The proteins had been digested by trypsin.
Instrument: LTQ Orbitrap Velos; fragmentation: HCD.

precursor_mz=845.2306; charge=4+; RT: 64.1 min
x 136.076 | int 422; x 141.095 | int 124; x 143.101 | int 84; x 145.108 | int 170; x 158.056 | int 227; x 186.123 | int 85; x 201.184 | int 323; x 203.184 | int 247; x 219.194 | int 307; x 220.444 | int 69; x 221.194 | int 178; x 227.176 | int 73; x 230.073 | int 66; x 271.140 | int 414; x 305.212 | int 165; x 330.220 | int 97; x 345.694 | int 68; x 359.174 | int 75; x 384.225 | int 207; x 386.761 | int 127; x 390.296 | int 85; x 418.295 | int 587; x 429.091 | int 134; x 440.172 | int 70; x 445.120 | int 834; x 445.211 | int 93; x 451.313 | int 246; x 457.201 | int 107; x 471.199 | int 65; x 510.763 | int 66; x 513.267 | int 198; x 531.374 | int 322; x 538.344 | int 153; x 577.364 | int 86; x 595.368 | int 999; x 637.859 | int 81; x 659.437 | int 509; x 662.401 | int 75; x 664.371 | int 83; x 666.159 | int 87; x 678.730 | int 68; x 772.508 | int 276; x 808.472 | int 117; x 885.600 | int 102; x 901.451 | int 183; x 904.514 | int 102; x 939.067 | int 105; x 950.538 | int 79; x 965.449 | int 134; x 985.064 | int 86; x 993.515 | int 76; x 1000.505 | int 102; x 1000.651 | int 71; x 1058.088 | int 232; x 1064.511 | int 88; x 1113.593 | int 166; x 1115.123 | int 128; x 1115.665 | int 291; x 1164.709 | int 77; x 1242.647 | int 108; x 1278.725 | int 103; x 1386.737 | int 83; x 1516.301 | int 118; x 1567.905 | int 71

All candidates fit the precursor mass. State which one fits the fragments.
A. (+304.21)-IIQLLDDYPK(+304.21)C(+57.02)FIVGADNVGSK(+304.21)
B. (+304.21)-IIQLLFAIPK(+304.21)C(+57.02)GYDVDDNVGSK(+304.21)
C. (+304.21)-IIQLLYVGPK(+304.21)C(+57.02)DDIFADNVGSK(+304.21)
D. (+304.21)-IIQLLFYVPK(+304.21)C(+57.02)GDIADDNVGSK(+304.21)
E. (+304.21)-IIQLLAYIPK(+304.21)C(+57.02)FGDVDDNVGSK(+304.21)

A, i.e. (+304.21)-IIQLLDDYPK(+304.21)C(+57.02)FIVGADNVGSK(+304.21).

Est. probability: 0.90
Peak labels: {"451.31": "y1 +K(+304.21)", "538.34": "y2 +S", "595.37": "y3 +G", "808.47": "y5 +NV", "418.30": "b1 +(+304.21)-I", "531.37": "b2 +I", "659.44": "b3 +Q", "772.51": "b4 +L", "885.60": "b5 +L", "1000.65": "b6 +D", "1115.67": "b7 +D", "1278.73": "b8 +Y", "904.51": "b10^2 +PK(+304.21)", "1058.09": "b12^2 +C(+57.02)F", "577.36": "y3-H2O", "993.52": "y13-NH3^2", "390.30": "a1", "227.18": "internal LL", "230.07": "internal DN", "271.14": "internal NVG", "950.54": "internal PK(+304.21)C(+57.02)FI", "136.08": "immonium Y", "305.21": "cleaved tag"}